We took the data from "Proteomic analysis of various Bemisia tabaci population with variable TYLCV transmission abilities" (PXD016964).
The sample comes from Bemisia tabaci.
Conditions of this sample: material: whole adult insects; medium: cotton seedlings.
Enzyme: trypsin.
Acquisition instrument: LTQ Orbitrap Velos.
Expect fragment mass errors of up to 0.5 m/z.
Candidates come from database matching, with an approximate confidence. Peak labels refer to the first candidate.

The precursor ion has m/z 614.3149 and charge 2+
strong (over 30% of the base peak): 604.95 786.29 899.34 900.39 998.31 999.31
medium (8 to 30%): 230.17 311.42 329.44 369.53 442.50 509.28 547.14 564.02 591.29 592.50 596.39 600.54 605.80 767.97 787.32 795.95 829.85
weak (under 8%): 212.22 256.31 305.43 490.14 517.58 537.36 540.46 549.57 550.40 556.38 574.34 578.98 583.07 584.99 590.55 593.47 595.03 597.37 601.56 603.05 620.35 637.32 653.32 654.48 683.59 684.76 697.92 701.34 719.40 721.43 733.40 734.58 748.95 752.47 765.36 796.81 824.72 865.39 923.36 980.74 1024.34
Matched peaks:
509.28	y5
637.32	y6 +Q
786.29	y7 +C(mmts)
899.34	y8 +I
998.31	y9 +V
564.02	y10^2+ +K
230.17	b2 +TK
329.44	b3 +V
442.50	b4 +I
591.29	b5 +C(mmts)
719.40	b6 +Q
923.36	b8 +GF
1024.34	b9 +T
620.35	y6-NH3
212.22	b2-H2O
574.34	b5-NH3
701.34	b6-H2O
604.95	parent-H2O^2+
787.32	y7 13C
900.39	y8 13C
999.31	y9 13C
Rank 1: TKVIC(mmts)QGFTGK 0.99
Modified residues: methylthio (MMTS) blocking on C5; Elemental formula: C53H90N14O15S2; Calculated mass: 1226.6152 Da; Precursor error: +0.1 ppm; Matched intensity: 67%; Backbone bonds with an ion: 8 of 10; Measured neutral mass: 1226.615 Da; Order taken from the database: G7-F8, G10-K11